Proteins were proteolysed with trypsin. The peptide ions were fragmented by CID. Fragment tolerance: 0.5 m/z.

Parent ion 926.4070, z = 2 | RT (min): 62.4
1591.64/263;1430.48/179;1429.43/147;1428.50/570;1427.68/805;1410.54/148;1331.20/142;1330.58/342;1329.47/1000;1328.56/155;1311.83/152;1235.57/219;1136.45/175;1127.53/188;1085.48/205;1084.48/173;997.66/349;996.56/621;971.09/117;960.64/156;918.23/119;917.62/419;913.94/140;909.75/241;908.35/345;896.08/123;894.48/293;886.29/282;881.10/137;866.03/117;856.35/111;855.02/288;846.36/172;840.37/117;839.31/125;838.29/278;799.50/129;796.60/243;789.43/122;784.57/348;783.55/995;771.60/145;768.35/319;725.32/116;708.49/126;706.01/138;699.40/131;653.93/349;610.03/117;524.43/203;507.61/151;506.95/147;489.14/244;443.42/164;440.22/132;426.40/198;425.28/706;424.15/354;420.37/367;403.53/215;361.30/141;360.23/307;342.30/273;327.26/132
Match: M[Oxidation]IYVSDMDIDEVSYR
Certainty: confident
Modifications: oxidation on M1
Monoisotopic mass: 1850.8067 Da
Precursor error: -3.9 ppm
Share of listed intensity explained: 44%
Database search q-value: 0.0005
From protein: Elongation factor G (SAMN02745229_02341, A0A1M5ZJ88)
Position in protein: 130-144
Measured neutral mass: 1850.799 Da
Order not fixed by the main ion series: M1-I2, D8-I9, D10-E11, S13-R15
Identified fragments:
1591.64/263 y13;1430.48/179 ?;1429.43/147 ?;1428.50/570 ?;1427.68/805 b12;1410.54/148 y12-18 or b12-17;1331.20/142 ?;1330.58/342 y11+i;1329.47/1000 y11;1328.56/155 b11;1311.83/152 ?;1235.57/219 ?;1136.45/175 ?;1127.53/188 y9;1085.48/205 ?;1084.48/173 b9;997.66/349 y8+i;996.56/621 y8;971.09/117 ?;960.64/156 ?;918.23/119 ?;917.62/419 p-18^2;913.94/140 ?;909.75/241 ?;908.35/345 ?;896.08/123 ?;894.48/293 ?;886.29/282 ?;881.10/137 ?;866.03/117 ?;856.35/111 b7;855.02/288 ?;846.36/172 ?;840.37/117 ?;839.31/125 b7-18+i;838.29/278 b7-18;799.50/129 ?;796.60/243 y13^2;789.43/122 ?;784.57/348 ?;783.55/995 ?;771.60/145 ?;768.35/319 y6;725.32/116 b6;708.49/126 ?;706.01/138 ?;699.40/131 ?;653.93/349 ?;610.03/117 b5;524.43/203 y4;507.61/151 ?;506.95/147 ?;489.14/244 ?;443.42/164 ?;440.22/132 ?;426.40/198 y3+i;425.28/706 y3;424.15/354 b3;420.37/367 ?;403.53/215 ?;361.30/141 ?;360.23/307 ?;342.30/273 ?;327.26/132 ?